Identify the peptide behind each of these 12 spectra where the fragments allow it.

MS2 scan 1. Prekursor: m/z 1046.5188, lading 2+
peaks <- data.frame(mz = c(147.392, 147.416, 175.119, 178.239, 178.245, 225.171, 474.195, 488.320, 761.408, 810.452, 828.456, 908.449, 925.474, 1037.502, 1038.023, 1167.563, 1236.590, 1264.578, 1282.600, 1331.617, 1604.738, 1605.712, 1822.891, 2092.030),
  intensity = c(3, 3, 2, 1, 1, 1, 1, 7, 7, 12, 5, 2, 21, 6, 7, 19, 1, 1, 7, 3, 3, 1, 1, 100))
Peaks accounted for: 175.119 y1 | 488.320 y4 | 761.408 y7 | 810.452 b8 | 908.449 b9-NH3 | 925.474 b9 | 1037.502 precursor-H2O++ | 1038.023 precursor-NH3++ | 1167.563 y11 | 1264.578 y12-H2O | 1282.600 y12 | 1331.617 b13 | 1604.738 b16 | 2092.030 precursor
Possible identities:
* RLPSAVADN[Deamidated]AGYDSADLISR [fairly confident]
Formula: C88H142N26O33
Mass error: -0.1 ppm
Order taken from the database: R1-D8, A10-D13, S14-D16, L17-S19

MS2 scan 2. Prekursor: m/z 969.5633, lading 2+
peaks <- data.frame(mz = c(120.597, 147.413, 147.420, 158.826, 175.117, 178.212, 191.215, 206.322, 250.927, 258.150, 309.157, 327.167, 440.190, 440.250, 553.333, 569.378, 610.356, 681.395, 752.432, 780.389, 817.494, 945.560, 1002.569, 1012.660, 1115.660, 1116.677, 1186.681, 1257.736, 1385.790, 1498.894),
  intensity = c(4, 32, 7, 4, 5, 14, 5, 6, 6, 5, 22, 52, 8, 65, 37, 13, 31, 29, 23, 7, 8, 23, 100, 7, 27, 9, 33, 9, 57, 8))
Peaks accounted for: 175.117 y1 | 327.167 internal AAAP[Oxidation] | 440.250 b4 | 553.333 b5 | 610.356 b6 | 681.395 b7 | 752.432 b8 | 1115.660 y9 | 1186.681 y10 | 1257.736 y11 | 1385.790 y13 | 1498.894 y14
Possible identities:
* TQLPLGAAAP[Oxidation]LPRPRHAR [doubtful]
* TQLPLGAAAPLP[Oxidation]RPRHAR [doubtful]
* TQLPLGAAAPLPRP[Oxidation]RHAR [doubtful]
Too few site-determining ions to place the modification firmly.

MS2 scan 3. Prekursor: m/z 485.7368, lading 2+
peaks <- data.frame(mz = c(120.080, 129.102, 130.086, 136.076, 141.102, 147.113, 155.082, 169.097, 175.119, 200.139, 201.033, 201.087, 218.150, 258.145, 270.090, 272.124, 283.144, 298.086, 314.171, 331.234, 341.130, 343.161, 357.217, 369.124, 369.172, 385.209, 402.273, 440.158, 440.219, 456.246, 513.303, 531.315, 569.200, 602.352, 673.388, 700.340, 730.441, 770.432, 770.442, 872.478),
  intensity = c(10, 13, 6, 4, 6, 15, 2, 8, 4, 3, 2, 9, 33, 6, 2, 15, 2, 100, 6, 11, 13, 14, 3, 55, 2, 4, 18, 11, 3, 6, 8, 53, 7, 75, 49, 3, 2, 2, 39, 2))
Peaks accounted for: 129.102 y1-H2O | 130.086 y1-NH3 | 141.102 internal PA-CO | 147.113 y1 | 155.082 internal GP | 169.097 internal PA | 200.139 y2-H2O | 201.033 b2 | 201.087 internal AE | 218.150 y2 | 270.090 a3 | 272.124 internal AAE | 298.086 b3 | 314.171 internal EAI | 331.234 y3 | 341.130 a4 | 343.161 internal AAEA | 369.124 b4 | 385.209 internal AEAI | 402.273 y4 | 440.158 b5 | 513.303 y5-H2O | 531.315 y5 | 569.200 b6 | 602.352 y6 | 673.388 y7 | 770.442 y8
Possible identities:
* C[Pyro-carbamidomethyl]GPAAEAIAK [leaning]

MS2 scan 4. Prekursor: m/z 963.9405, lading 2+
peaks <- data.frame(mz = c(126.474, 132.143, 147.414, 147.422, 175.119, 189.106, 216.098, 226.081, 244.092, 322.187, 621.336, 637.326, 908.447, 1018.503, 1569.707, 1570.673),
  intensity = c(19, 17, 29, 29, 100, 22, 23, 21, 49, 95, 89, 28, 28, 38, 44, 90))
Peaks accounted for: 175.119 y1 | 216.098 a2 | 226.081 b2-H2O | 244.092 b2 | 322.187 y2 | 637.326 y5 | 908.447 y8 | 1569.707 y15
Possible identities:
* NELGSSDSEVEAAISDFR isolated at M+1 [fairly confident]
Formula: C79H124N22O34
Order taken from the database: N1-E2, G4-V10, E11-A13, I14-D16

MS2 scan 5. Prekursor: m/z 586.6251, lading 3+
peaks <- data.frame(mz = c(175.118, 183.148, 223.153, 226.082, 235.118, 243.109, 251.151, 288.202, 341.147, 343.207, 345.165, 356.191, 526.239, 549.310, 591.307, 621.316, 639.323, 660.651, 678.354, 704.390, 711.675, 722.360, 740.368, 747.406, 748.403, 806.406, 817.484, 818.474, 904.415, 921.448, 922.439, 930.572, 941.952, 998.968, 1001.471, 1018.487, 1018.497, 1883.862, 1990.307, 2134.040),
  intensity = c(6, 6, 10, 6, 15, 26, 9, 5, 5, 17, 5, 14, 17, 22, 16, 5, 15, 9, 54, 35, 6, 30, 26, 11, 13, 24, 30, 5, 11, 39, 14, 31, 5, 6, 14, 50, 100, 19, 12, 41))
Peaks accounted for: 175.118 y1 | 235.118 b2 | 288.202 y2 | 341.147 internal PN[Deamidated]Q | 345.165 b3-H2O | 526.239 b4 | 549.310 y4 | 621.316 b5-H2O | 639.323 b5 | 678.354 y5 | 722.360 b6-H2O | 740.368 b6 | 806.406 y6 | 904.415 y7-NH3 | 921.448 y7 | 1001.471 y8-NH3 | 1018.497 y8
Possible identities:
* HPQYLTPN[Deamidated]QEFNIR [fairly confident]
Formula: C79H116N22O24
Mass error: +0.1 ppm
Order taken from the database: H1-P2, Q3-Y4, F11-N12

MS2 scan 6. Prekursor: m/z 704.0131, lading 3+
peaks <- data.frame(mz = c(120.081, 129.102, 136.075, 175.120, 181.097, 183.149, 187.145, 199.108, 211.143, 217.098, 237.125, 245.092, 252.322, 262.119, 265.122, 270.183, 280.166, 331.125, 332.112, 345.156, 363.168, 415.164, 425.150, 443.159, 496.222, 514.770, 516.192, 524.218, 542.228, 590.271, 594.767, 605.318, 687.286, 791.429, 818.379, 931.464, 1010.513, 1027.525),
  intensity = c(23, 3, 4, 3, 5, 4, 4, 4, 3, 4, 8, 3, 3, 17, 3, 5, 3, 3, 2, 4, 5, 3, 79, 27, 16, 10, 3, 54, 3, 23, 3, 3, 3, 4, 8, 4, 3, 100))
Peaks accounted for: 120.081 immonium F | 136.075 immonium Y | 175.120 y1 | 245.092 b2-NH3 | 262.119 b2 | 331.125 internal NDT | 345.156 b3-H2O | 363.168 b3 | 514.770 y8++ | 590.271 y4 | 687.286 y5-H2O | 818.379 y6 | 931.464 y7 | 1010.513 y8-H2O
Possible identities:
* FNTYLNDTLPIIN[Deamidated]HYDR [leaning]
* FNTYLN[Deamidated]DTLPIINHYDR [doubtful]
Too few site-determining ions to place the modification firmly.

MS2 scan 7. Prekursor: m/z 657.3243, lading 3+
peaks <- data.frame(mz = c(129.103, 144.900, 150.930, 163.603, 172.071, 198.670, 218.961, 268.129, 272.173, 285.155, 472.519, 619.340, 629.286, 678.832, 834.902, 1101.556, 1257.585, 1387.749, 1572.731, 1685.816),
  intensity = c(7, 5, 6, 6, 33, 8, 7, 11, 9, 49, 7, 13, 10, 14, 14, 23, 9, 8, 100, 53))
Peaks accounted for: 129.103 y1-H2O | 172.071 b2 | 268.129 b3-NH3 | 285.155 b3 | 619.340 y6 | 629.286 y12++ | 678.832 y13++ | 834.902 y16-NH3++ | 1257.585 y12 | 1572.731 y15 | 1685.816 y16
Possible identities:
* NGLISEVGQHSNN[Deamidated]AEGSKK [leaning]
* NGLISEVGQHSN[Deamidated]NAEGSKK [doubtful]
Too few site-determining ions to place the modification firmly.

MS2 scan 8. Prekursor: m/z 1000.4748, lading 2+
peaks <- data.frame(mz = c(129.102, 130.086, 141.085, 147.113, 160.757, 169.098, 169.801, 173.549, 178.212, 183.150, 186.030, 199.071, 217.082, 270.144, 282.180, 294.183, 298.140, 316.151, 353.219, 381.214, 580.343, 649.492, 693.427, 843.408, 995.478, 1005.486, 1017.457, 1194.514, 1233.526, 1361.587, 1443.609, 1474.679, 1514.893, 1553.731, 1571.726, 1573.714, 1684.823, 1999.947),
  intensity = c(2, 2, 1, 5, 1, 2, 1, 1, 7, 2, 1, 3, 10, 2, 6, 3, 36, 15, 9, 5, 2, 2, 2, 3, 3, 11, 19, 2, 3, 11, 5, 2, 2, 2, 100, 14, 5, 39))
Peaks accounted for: 129.102 y1-H2O | 130.086 y1-NH3 | 147.113 y1 | 199.071 b2-H2O | 217.082 b2 | 294.183 y2 | 298.140 b3-H2O | 316.151 b3 | 381.214 y3 | 995.478 y9 | 1005.486 b10 | 1233.526 y11 | 1361.587 y13 | 1474.679 y14 | 1553.731 y15-H2O | 1571.726 y15 | 1684.823 y16 | 1999.947 precursor
Possible identities:
* DTVLPLGATDGPPTMMSFK with a sodium ion in place of a proton (+21.982 Da); the site is not settled [fairly confident]

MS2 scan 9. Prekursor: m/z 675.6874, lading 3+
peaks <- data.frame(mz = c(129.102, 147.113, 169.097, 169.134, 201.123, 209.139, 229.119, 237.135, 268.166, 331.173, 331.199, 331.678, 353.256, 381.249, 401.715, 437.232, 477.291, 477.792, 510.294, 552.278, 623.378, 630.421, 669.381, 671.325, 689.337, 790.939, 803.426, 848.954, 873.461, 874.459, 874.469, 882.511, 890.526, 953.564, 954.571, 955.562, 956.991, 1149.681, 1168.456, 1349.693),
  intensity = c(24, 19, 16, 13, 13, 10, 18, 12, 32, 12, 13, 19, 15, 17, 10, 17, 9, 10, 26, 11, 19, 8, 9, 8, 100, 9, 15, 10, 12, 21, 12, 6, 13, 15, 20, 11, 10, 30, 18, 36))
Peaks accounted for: 129.102 y1-H2O | 147.113 y1 | 201.123 a2 | 229.119 b2 | 630.421 y6 | 790.939 y15++ | 882.511 y8
Possible identities:
* LDTDGN[Deamidated]GKIDIHDLSVALK [leaning]

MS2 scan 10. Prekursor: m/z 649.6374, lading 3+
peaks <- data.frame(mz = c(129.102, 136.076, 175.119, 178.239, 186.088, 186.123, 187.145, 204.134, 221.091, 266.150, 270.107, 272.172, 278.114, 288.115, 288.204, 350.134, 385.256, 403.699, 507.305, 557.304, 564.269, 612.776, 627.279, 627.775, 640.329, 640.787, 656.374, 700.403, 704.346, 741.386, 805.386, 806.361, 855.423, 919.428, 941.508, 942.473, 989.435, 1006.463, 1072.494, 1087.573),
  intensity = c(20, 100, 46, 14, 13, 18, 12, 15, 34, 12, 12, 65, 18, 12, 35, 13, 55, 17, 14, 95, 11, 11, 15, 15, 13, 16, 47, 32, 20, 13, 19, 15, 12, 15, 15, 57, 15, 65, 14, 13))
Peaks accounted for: 136.076 immonium Y | 175.119 y1 | 221.091 b2 | 272.172 y2 | 278.114 internal YN | 350.134 b3 | 385.256 y3 | 557.304 y5 | 564.269 b5 | 704.346 y6 | 741.386 y7-CH4SO | 805.386 y7 | 919.428 y8 | 989.435 y9-NH3 | 1006.463 y9
Possible identities:
* YGETIYNVSNTM[Oxidation]GDIPR isolated at M+1 [confident]
Formula: C83H128N22O30S
Order taken from the database: Y1-G2, T4-I5, Y6-V8, G13-D14

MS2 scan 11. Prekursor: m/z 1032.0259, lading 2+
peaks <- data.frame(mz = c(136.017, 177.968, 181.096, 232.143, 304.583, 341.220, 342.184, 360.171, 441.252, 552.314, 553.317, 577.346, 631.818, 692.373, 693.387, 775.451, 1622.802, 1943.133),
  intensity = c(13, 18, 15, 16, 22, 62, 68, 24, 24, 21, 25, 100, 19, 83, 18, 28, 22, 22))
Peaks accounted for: 341.220 y3 | 342.184 b3 | 441.252 b4 | 552.314 y5 | 553.317 y5 isotope
Possible identities:
* MPIVMSDGNIITHTPNPPK isolated at M+1 [tentative]

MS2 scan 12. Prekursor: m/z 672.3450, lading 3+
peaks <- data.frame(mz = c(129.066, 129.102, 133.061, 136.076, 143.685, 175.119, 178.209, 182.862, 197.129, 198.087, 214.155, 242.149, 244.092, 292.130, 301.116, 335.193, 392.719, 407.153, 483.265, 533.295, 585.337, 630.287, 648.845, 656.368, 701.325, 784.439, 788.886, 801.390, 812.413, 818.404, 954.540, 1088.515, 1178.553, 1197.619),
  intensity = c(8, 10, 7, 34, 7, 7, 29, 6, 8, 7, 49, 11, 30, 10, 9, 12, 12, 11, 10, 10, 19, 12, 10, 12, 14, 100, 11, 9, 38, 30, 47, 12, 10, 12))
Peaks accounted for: 129.066 internal GA | 129.102 y1-H2O | 136.076 immonium Y | 214.155 a2 | 242.149 b2 | 244.092 internal QD | 292.130 internal YQ | 301.116 internal N[Deamidated]QG | 335.193 y3 | 392.719 y8++ | 407.153 internal YQD | 533.295 y11-NH3++ | 585.337 y5 | 630.287 b5-H2O | 648.845 y13++ | 656.368 y6 | 701.325 b6-H2O | 784.439 y8 | 801.390 b7-NH3 | 818.404 b7 | 954.540 y10 | 1197.619 y12
Possible identities:
* QIYQDAVN[Deamidated]QGLGAAHISTK [leaning]
* QIYQDAVNQ[Deamidated]GLGAAHISTK [doubtful]

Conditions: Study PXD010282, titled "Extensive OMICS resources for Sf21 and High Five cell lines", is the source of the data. Organisms in this study: Spodoptera frugiperda and Trichoplusia ni. The peptides result from digestion with trypsin. Where isotope peaks gave a fragment's charge, it was converted to its singly charged m/z.